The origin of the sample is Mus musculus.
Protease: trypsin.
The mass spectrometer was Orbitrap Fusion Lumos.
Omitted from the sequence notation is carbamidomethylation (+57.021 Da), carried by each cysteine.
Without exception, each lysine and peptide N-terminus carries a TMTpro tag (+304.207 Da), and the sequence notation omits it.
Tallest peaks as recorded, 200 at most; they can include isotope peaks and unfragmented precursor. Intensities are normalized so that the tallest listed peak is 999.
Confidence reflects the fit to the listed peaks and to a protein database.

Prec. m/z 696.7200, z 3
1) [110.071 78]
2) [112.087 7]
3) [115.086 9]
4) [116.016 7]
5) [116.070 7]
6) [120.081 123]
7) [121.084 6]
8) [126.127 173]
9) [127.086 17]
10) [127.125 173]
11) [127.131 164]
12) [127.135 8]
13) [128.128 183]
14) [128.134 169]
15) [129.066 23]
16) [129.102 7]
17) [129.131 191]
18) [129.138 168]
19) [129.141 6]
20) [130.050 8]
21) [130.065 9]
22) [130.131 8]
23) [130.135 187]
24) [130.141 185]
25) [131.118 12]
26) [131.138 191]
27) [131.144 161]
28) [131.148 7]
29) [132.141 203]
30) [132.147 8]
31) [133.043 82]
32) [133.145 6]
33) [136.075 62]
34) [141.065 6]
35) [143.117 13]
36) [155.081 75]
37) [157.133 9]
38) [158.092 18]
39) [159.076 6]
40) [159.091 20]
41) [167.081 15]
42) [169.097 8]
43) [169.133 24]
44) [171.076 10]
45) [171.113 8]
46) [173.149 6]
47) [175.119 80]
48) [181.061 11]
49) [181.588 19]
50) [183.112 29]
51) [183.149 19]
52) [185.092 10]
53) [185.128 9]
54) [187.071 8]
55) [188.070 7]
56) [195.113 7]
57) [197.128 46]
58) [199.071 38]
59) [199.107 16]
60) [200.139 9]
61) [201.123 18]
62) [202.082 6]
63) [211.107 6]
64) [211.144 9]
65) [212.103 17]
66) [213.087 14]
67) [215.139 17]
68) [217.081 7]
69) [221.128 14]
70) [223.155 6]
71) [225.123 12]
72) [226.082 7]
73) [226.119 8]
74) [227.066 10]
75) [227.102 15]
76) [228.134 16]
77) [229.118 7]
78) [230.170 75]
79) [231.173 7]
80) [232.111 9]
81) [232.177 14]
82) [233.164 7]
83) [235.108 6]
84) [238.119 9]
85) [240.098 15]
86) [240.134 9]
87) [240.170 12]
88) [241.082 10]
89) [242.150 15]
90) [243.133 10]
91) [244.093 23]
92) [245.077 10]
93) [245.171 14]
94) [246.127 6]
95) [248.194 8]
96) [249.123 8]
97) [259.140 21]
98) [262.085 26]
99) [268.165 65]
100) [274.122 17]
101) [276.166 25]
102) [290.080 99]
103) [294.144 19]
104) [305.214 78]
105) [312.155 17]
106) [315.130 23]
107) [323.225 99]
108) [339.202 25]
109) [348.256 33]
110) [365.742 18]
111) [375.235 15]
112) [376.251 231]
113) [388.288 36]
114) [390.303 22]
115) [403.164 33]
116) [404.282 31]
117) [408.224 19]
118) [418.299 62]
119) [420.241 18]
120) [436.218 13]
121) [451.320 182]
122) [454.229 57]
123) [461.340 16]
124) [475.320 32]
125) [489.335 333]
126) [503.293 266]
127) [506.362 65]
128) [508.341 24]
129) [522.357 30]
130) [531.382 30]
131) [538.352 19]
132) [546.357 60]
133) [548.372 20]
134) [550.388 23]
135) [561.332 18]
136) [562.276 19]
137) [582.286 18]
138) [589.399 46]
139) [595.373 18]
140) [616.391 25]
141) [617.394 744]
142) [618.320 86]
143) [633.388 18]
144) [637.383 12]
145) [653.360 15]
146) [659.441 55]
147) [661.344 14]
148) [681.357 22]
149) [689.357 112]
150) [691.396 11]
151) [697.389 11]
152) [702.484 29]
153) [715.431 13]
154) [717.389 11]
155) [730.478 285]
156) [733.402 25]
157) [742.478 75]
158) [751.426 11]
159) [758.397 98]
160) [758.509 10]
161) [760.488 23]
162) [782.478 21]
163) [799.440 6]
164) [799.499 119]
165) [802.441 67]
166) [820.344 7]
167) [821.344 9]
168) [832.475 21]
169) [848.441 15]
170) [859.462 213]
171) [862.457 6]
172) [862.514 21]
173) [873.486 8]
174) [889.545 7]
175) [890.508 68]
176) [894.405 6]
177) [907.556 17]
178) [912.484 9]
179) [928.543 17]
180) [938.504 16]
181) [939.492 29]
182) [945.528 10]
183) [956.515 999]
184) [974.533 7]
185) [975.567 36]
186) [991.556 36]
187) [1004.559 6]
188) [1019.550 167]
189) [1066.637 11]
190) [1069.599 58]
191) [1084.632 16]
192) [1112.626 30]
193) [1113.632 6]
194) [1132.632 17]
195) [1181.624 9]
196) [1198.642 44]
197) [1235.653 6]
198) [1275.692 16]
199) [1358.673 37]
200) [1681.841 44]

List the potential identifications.
ALQICELPGLADQVTR
Reliability: 0.99
Runners-up: none in contention

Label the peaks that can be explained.
112.087 [R-NH3 immonium], 126.127 [tag reporter], 127.086 [int. PG-CO], 127.125 [tag reporter], 127.131 [tag reporter], 127.135 [tag reporter], 128.128 [tag reporter], 128.134 [tag reporter], 129.131 [tag reporter], 129.138 [tag reporter], 129.141 [tag reporter], 130.131 [tag reporter], 130.135 [tag reporter], 130.141 [tag reporter], 131.138 [tag reporter], 131.144 [tag reporter], 131.148 [tag reporter], 132.141 [tag reporter], 132.147 [tag reporter], 133.043 [C(cam) immonium], 133.145 [tag reporter], 143.117 [int. GL-CO], 155.081 [int. PG], 157.133 [int. LA-CO], 158.092 [y(1)-NH3], 159.076 [int. AD-CO], 171.113 [int. GL], 175.119 [y(1)], 183.112 [int. VT-H2O], 183.149 [int. LP-CO], 185.128 [int. LA], 187.071 [int. AD], 200.139 [int. QV-CO], 201.123 [int. VT], 211.144 [int. LP], 215.139 [int. EL-CO], 225.123 [int. EL-H2O], 228.134 [int. QV], 242.150 [int. LQ], 243.133 [int. EL], 244.093 [int. DQ], 246.127 [int. IC-CO], 259.140 [y(2)-NH3], 262.085 [int. CE-CO], 268.165 [int. LPG], 274.122 [int. IC], 276.166 [y(2)], 290.080 [int. CE], 305.214 [tag ion], 315.130 [int. ADQ], 339.202 [int. PGLA], 348.256 [a(1)], 375.235 [y(3)], 376.251 [b(1)], 403.164 [int. ICE], 454.229 [int. PGLAD], 461.340 [a(2)], 489.335 [b(2)], 503.293 [y(4)], 582.286 [int. PGLADQ], 589.399 [a(3)], 617.394 [b(3)], 618.320 [y(5)], 689.357 [y(6)], 702.484 [a(4)], 730.478 [b(4)], 802.441 [y(7)], 848.441 [y(15)-NH3²⁺], 859.462 [y(8)], 862.514 [a(5)], 873.486 [b(5)-NH3], 890.508 [b(5)], 938.504 [y(9)-H2O], 939.492 [y(9)-NH3], 956.515 [y(9)], 991.556 [a(6)], 1019.550 [b(6)], 1069.599 [y(10)], 1132.632 [b(7)], 1181.624 [y(11)-NH3], 1198.642 [y(11)], 1358.673 [y(12)]

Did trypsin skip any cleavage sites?
There are none.

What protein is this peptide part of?
Mitochondrial antiviral-signaling protein (Mavs, Q8VCF0), residues 75 to 90.

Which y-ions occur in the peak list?
y1, y2, y3, y4, y5, y6, y7, y8, y9, y10, y11 and y12.